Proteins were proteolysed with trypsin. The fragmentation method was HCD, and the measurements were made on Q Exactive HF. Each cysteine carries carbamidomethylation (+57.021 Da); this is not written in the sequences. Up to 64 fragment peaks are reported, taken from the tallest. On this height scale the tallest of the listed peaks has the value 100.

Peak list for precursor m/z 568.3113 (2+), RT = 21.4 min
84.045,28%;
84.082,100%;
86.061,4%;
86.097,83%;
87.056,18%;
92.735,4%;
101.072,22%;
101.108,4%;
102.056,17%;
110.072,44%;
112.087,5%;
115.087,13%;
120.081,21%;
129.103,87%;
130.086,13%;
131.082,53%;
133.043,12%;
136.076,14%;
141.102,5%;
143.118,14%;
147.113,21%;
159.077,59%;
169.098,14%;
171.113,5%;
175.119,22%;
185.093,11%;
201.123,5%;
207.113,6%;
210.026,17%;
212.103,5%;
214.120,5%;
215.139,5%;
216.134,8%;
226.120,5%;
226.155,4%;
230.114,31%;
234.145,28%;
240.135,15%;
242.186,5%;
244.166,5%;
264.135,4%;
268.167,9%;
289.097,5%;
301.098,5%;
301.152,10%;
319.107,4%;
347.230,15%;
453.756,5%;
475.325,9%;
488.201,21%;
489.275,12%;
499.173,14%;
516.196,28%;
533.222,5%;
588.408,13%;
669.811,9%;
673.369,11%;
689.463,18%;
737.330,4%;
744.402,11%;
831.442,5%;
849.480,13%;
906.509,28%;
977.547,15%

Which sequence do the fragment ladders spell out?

The neutral mass calculated from the precursor m/z 568.3113 and charge 2+ is 1134.608 Da.

y series (read from the C-terminus; start 19.018, water plus a proton):
y1 147.113: +128.095 = K
y2 234.145: +87.032 = S
y3 347.230: +113.085 = L/I
y4 475.325: +128.095 = K
y5 588.408: +113.083 = L/I
y6 689.463: +101.055 = T
y7 849.480: +160.017 = C(+57.02)
y8 906.509: +57.029 = G
y9 977.547: +71.038 = A
From the last y ion to the whole peptide (MH+): 158.07 = a gap consistent with A + S, or G + T

Here is the b series, read from the N-terminus and starting from a proton (1.007):
b2 159.077: +158.070 = a gap consistent with A + S, or G + T
b3 230.114: +71.037 = A

The steps fix [158.070]AGCTLKLSK, where a mass stands for residues that they leave open. Mass does not tell L from I, so L stands for either.

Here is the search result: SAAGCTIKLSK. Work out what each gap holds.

SA weighs 158.069, for the gap of 158.070.
Whole peptide: calculated 1134.607 Da, measured 1134.608.

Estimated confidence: secure, 99%
Peak labels:
84.082	Imm-K-NH3
129.103	y1-H2O
86.097	Imm-L/I
159.077	b2
131.082	a2
230.114	b3
906.509	y8
234.145	y2
147.113	y1
689.463	y6
977.547	y9
347.230	y3
130.086	y1-NH3
849.480	y7
588.408	y5
133.043	Imm-C(cam)
489.275	y9++
475.325	y4
216.134	y2-H2O
289.097	int AGC
453.756	y8++
301.098	int GCT-H2O
212.103	b3-H2O
319.107	int GCT
101.108	Imm-K